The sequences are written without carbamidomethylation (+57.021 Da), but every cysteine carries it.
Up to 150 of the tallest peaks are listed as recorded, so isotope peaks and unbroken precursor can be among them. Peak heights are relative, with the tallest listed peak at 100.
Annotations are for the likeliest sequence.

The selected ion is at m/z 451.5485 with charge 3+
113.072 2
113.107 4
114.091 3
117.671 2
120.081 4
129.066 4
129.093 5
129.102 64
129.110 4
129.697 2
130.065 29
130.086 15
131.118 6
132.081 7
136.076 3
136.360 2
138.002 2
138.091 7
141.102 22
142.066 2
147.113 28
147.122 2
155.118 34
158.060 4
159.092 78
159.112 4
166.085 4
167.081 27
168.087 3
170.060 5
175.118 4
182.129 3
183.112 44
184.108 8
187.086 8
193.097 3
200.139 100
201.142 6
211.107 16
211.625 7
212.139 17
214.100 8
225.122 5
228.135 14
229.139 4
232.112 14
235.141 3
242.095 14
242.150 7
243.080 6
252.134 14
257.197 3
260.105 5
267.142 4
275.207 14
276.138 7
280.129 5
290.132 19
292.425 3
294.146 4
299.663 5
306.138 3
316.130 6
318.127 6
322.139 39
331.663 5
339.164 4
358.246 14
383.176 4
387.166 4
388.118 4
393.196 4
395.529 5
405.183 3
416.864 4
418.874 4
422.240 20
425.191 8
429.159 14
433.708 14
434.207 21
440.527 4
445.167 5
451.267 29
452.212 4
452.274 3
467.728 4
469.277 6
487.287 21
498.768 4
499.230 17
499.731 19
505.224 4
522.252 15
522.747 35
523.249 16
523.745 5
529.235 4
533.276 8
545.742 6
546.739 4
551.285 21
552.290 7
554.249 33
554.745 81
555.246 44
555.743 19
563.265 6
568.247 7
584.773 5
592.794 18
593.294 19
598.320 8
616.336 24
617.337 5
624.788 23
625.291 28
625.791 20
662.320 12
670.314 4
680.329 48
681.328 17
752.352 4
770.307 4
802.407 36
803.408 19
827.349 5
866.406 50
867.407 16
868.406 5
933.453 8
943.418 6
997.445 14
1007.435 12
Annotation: 147.11 = y1 +K, 275.21 = y2 +K, 422.24 = y3 +M[Oxidation], 211.63 = y3++, 551.29 = y4 +E, 680.33 = y5 +E, 866.41 = y6 +W, 433.71 = y6++, 997.45 = y7 +M, 499.23 = y7++, 228.14 = b2 +NL, 129.10 = y1-H2O, 130.09 = y1-NH3, 257.20 = y2-H2O, 358.25 = y3-CH4SO, 487.29 = y4-CH4SO, 533.28 = y4-H2O, 267.14 = y4-H2O++, 662.32 = y5-H2O, 331.66 = y5-H2O++, 802.41 = y6-CH4SO, 425.19 = y6-NH3++, 933.45 = y7-CH4SO, 554.25 = y8-H2O++, 554.75 = y8-NH3++, 211.11 = b2-NH3, 339.16 = b3-NH3, 200.14 = a2, 232.11 = int(QM-CO), 242.15 = int(LQ), 260.11 = int(QM), 276.14 = int(M[Oxidation]K), 290.13 = int(MW-CO), 316.13 = int(WE), 318.13 = int(MW), 387.17 = int(EM[Oxidation]K-H2O), 405.18 = int(EM[Oxidation]K), 159.09 = imm(W), 201.14 = a2 M+1, 229.14 = b2 M+1, 499.73 = y7++ M+1, 552.29 = y4 M+1, 555.25 = y8-NH3++ M+1, 555.74 = y8-NH3++ M+2, 681.33 = y5 M+1, 803.41 = y6-CH4SO M+1, 867.41 = y6 M+1, 868.41 = y6 M+2
First choice: NLQMWEEM[Oxidation]KK
Assignment confidence: 99%
PTMs: oxidation on M8 | Cleavages seen: 8 of 9 | Protein: Bifunctional glutamate/proline--tRNA ligase (EPRS1, P07814) | Residues: 319-328 | Order taken from the database: N1-L2

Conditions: This sample is of Homo sapiens origin. Protein digestion was performed with trypsin. The peptide ions were fragmented by HCD.